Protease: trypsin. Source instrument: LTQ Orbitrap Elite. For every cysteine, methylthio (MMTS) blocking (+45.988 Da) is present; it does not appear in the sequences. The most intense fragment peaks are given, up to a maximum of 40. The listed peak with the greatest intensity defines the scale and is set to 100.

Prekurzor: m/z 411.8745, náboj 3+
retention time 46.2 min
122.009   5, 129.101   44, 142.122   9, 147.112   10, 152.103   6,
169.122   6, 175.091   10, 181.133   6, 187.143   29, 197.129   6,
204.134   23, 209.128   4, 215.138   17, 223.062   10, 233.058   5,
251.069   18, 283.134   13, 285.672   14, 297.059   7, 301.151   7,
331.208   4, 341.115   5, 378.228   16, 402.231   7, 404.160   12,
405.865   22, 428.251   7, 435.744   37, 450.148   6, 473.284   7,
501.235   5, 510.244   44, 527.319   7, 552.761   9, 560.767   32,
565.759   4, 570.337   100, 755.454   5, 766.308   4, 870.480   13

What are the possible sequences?
  LTCN[Deamidated]GKPAAGVR (0.99)

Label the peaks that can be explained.
331.21: y(3) +GVR, 473.28: y(5) +AA, 570.34: y(6) +P, 285.67: y(6)^2+, 755.45: y(8) +GK, 378.23: y(8)^2+, 870.48: y(9) +N[Deamidated], 435.74: y(9)^2+, 510.24: y(10)^2+ +C, 560.77: y(11)^2+ +T, 215.14: b(2) +LT, 197.13: b(2)-H2O, 187.14: a(2), 301.15: int(N[Deamidated]GK), 450.15: int(CN[Deamidated]GK)

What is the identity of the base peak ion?
m/z 570.337 is assigned as y(6), that is, the last 6 residues (PAAGVR), charge 1+.

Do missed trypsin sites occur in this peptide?
Zero.

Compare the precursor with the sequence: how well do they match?
The calculated m/z is 411.8741, so the error is +0.9 ppm.

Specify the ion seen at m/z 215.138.
The peak at m/z 215.138 belongs to b(2), i.e. the first 2 residues (LT), charge 1+.